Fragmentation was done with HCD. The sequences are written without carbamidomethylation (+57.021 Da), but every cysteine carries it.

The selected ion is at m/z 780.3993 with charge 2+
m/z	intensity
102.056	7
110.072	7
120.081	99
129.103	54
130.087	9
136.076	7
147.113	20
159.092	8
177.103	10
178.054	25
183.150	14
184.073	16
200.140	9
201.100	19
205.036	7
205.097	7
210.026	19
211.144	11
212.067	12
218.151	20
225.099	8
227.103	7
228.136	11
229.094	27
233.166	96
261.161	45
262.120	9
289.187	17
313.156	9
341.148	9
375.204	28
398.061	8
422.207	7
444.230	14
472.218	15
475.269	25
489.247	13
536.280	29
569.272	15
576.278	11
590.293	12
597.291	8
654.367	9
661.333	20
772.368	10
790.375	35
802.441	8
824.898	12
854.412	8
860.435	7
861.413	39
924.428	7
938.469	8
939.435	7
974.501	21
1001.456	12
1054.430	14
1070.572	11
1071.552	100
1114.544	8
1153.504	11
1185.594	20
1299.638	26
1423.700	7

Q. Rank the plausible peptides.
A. FINNPLAQ(deam)ADWAAK (confidence 0.99)

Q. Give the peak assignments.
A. y10 1071.55; imm F 120.08; a2 233.17; y1-18 129.10; b2 261.16; y8 861.41; y7 790.38; y10^2 536.28; b3 375.20; internal NN 229.09; y12 1299.64; y4 475.27; y9 974.50; y6 661.33; y2 218.15; y11 1185.59; y1 147.11; internal NN-28 201.10; y3 289.19; b5-17 569.27; b4-17 472.22; internal PL-28 183.15; b4 489.25; y5 590.29; internal IN 228.14; internal PL 211.14; y7-18 772.37; y1-17 130.09; y2-18 200.14; imm W 159.09; internal PLAQ(deam)AD 597.29; y8-18^2 422.21

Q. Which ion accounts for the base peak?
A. The peak at m/z 1071.552 is y10: the last 10 residues (PLAQADWAAK), charge 1+.

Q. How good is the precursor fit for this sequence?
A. The calculated m/z is 780.3963, so the error is +3.9 ppm.